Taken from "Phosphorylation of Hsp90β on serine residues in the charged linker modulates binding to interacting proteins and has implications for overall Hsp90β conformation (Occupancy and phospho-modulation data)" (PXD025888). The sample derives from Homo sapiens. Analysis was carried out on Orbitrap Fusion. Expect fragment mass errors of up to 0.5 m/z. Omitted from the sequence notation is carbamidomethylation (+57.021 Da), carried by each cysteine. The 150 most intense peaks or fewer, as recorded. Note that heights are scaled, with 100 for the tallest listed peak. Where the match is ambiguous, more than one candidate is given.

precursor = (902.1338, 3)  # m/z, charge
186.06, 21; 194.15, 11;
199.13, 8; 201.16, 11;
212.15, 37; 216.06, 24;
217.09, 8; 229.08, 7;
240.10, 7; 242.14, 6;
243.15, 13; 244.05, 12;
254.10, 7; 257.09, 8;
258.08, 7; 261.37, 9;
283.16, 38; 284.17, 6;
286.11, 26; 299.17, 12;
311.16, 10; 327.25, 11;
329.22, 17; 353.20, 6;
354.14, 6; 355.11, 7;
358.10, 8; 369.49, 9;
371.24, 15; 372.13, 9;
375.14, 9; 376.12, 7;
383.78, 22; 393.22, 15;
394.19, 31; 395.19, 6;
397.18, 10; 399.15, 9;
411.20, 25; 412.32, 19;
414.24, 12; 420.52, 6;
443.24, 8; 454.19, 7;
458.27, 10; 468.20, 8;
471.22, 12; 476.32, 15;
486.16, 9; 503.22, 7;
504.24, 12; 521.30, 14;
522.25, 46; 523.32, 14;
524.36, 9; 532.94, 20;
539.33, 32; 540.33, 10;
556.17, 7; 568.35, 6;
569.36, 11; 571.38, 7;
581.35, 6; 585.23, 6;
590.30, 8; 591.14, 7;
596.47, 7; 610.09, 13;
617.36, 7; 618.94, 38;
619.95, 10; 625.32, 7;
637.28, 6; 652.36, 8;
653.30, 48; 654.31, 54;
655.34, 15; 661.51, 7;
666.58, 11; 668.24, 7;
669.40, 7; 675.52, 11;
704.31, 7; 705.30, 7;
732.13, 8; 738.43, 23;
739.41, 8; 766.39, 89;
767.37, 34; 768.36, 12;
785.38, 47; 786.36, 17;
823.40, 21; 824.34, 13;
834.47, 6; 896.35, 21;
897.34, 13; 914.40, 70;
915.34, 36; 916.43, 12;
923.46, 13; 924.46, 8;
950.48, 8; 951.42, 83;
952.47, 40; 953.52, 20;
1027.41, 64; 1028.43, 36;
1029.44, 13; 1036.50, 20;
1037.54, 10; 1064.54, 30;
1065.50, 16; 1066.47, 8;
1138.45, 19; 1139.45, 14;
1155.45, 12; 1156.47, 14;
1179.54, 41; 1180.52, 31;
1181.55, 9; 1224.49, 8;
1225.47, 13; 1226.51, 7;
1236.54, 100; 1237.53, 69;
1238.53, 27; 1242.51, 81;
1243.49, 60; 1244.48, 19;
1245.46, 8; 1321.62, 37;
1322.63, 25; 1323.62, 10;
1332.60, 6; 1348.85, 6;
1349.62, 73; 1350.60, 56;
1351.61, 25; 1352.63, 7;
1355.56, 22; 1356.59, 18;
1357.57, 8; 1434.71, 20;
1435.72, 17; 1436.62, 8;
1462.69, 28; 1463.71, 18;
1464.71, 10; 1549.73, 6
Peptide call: R(+10)VQQMIGQIDGLISQLEMDQQAGK(+8) 99%
Modified residues: a heavy SILAC label on R1 and a heavy SILAC label on K24
Chemical formula: C100[13C]12H192N28[15N]6O38S2
Intensity explained: 65%
Backbone bonds with an ion: 20 of 23
Source protein: Mitochondrial proton/calcium exchanger protein (LETM1, O95202)
Taxon: Homo sapiens
Ion assignments: 212.15 [y2] | 283.16 [y3] | 411.20 [y4] | 539.33 [y5] | 654.31 [y6] | 785.38 [y7] | 914.40 [y8] | 1027.41 [y9] | 1155.45 [y10] | 1242.51 [y11] | 1355.56 [y12] | 394.19 [b3] | 522.25 [b4] | 653.30 [b5] | 327.25 [b5^2] | 766.39 [b6] | 383.78 [b6^2] | 823.40 [b7] | 951.42 [b8] | 476.32 [b8^2] | 1064.54 [b9] | 532.94 [b9^2] | 1179.54 [b10] | 590.30 [b10^2] | 1236.54 [b11] | 618.94 [b11^2] | 1349.62 [b12] | 675.52 [b12^2] | 1462.69 [b13] | 1549.73 [b14] | 194.15 [y2-H2O] | 521.30 [y5-H2O] | 637.28 [y6-NH3] | 1224.49 [y11-H2O] | 1225.47 [y11-NH3] | 669.40 [y12-H2O^2] | 504.24 [b4-H2O] | 625.32 [a5] | 738.43 [a6] | 923.46 [a8] | 393.22 [y4-H2O or y7^2] | 1138.45 [y10-NH3 or b20-H2O^2] | 395.19 [b3 isotope] | 523.32 [b4 isotope] | 540.33 [y5 isotope] | 655.34 [y6 isotope] | 767.37 [b6 isotope] | 786.36 [y7 isotope] | 824.34 [b7 isotope] | 915.34 [y8 isotope] | 952.47 [b8 isotope] | 1028.43 [y9 isotope] | 1065.50 [b9 isotope] | 1180.52 [b10 isotope] | 1226.51 [y11-NH3 isotope] | 1237.53 [b11 isotope] | 1243.49 [y11 isotope] | 1350.60 [b12 isotope] | 1356.59 [y12 isotope] | 1463.71 [b13 isotope]